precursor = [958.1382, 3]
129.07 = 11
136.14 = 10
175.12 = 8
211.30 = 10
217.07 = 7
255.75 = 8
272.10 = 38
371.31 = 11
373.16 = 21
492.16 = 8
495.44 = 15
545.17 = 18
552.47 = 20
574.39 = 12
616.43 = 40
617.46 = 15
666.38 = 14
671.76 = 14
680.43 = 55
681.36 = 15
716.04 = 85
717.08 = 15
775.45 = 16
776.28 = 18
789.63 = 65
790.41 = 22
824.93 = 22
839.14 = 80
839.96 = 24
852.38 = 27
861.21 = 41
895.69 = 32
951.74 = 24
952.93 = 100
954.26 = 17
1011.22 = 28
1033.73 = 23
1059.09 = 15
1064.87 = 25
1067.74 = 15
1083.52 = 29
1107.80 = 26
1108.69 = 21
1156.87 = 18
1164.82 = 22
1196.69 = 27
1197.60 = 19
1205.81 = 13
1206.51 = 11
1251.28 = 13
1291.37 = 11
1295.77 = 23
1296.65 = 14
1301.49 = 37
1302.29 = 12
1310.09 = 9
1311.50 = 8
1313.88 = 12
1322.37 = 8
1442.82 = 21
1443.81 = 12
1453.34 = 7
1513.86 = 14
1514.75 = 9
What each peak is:
175.12  y1
373.16  y3
545.17  y5
954.26  y8
1083.52  y9
1011.22  y17++
1067.74  y18++
852.38  b7
495.44  b8++
552.47  b9++
616.43  b10++
680.43  b11++
716.04  b12++
789.63  b13++
839.14  b14++
895.69  b15++
1033.73  b17++
1164.82  b19++
129.07  a1
272.10  y2 or b2
1301.49  y22++ or b22++
Match: RDPQELLHNQQAFVIEFFDGDTPR - 0.99
Modified residues: none | Formula: C128H190N36O40 | Theoretical neutral mass: 2871.3940 Da | Precursor error: -0.4 ppm | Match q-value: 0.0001 | Protein match: Centrosomal protein of 170 kDa protein B (Cep170b, Q80U49) | Position in protein: 392-415 | Residues whose order the peaks leave open: R1-L6, F18-D19, G20-D21, T22-P23

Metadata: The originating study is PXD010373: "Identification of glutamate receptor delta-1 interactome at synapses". The sample was prepared from Mus musculus. Sample conditions: strain: Swiss; material: brain synaptic membrane fraction; time: postnatal day 15; extract: immunoprecipitation, on-bead tryptic digest. Peptides were produced with trypsin as the protease. Data were collected with HCD fragmentation on Orbitrap Fusion Lumos. Fragments were measured at unit resolution, so match them within 0.5 m/z.